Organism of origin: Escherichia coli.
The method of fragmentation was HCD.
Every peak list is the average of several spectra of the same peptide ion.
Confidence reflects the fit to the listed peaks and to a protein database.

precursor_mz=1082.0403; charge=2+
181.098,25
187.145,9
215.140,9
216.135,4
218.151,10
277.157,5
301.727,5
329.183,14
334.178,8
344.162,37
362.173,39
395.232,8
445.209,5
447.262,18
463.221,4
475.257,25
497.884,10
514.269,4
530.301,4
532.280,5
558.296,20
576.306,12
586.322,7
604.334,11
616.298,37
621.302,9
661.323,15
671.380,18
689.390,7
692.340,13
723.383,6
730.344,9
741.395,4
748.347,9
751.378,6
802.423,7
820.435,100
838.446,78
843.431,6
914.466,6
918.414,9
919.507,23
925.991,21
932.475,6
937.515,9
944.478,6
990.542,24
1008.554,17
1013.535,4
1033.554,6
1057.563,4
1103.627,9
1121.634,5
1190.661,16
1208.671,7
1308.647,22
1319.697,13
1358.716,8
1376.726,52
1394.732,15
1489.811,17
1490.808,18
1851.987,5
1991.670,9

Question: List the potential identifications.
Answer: LTPTYLGES(+79.97)IAVPHGTVEAK (99%)

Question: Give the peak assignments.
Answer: 187.145 a2, 215.140 b2, 218.151 y2, 277.157 int. YL, 329.183 y3-H2O, 334.178 int. YLG, 344.162 int. PTY-H2O, 362.173 int. PTY, 395.232 b4-H2O, 463.221 int. TPTY, 475.257 int. PTYL, 532.280 int. PTYLG, 558.296 b5-H2O, 576.306 b5, 586.322 y6-H2O, 604.334 y6, 621.302 int. PHGTVE, 661.323 int. PTYLGE, 671.380 b6-H2O, 689.390 b6, 723.383 y7-H2O, 741.395 y7, 820.435 y8-H2O, 838.446 y8, 919.507 y9-H2O, 925.991 y18-H3PO4 2+, 937.515 y9, 944.478 b9-H3PO4, 990.542 y10-H2O, 1008.554 y10, 1057.563 b10-H3PO4, 1103.627 y11-H2O, 1121.634 y11, 1190.661 y12-H3PO4, 1319.697 y13-H3PO4, 1376.726 y14-H3PO4, 1489.811 y15-H3PO4, 1490.808 y15-H3PO4 isotope